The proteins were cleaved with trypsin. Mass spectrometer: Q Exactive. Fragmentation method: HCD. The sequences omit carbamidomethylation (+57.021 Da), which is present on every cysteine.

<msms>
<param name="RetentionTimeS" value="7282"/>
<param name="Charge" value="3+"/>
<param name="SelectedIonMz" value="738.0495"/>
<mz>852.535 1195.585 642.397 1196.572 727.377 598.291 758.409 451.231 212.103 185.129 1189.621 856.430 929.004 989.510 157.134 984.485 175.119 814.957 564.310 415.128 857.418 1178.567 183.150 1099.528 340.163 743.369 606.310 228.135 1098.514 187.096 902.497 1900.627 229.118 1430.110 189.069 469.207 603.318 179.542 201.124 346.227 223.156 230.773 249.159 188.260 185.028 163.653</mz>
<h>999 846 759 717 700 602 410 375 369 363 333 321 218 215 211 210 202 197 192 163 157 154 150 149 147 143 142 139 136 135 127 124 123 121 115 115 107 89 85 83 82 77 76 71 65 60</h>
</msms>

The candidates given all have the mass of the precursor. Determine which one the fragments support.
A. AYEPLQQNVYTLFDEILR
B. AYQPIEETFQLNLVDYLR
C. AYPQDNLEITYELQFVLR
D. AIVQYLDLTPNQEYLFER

Candidate D, AIVQYLDLTPNQEYLFER. Count the b and y ions that match: 2 for A, 2 for B, 2 for C and 10 for D.

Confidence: firm
Interpreted peaks: 157.134 a2, 175.119 y1, 185.129 b2, 340.163 int PNQ, 451.231 y3, 469.207 int PNQE, 564.310 y4, 598.291 y9²⁺, 727.377 y5, 856.430 y6, 984.485 y7, 1098.514 y8, 1178.567 y9-NH3, 1195.585 y9